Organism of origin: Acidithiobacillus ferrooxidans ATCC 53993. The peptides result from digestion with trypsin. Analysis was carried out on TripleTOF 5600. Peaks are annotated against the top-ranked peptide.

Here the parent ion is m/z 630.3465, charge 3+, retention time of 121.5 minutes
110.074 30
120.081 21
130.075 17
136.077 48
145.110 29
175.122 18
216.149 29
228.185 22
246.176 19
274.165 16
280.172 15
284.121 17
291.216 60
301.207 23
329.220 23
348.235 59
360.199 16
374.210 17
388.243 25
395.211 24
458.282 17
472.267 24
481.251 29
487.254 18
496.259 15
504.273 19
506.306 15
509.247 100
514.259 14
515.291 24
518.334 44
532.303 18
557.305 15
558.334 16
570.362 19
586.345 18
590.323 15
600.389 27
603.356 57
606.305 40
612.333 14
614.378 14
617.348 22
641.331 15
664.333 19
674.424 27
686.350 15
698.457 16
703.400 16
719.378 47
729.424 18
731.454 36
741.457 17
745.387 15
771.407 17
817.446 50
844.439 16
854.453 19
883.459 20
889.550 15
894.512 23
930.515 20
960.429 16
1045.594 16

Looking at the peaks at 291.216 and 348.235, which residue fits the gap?
Here the gap is 57.019, a match for glycine (G) with its residue mass of 57.021.

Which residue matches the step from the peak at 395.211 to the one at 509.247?
Between the peaks lies a gap of 114.036, matching asparagine (N), for which the residue mass is 114.043.

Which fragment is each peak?
136.077 [imm Y] | 145.110 [intact tag] | 291.216 [y1] | 348.235 [y2] | 374.210 [internal-PLY] | 395.211 [b2] | 481.251 [a3] | 509.247 [b3] | 518.334 [y4] | 600.389 [y5-NH3] | 606.305 [b4] | 674.424 [y6] | 719.378 [b5] | 731.454 [y7] | 894.512 [y8]

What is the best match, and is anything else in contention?
[iTRAQ4plex]-SYNPLYIYGGVGLGK[iTRAQ4plex] (firm, 99%)

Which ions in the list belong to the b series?
b2, b3, b4 and b5.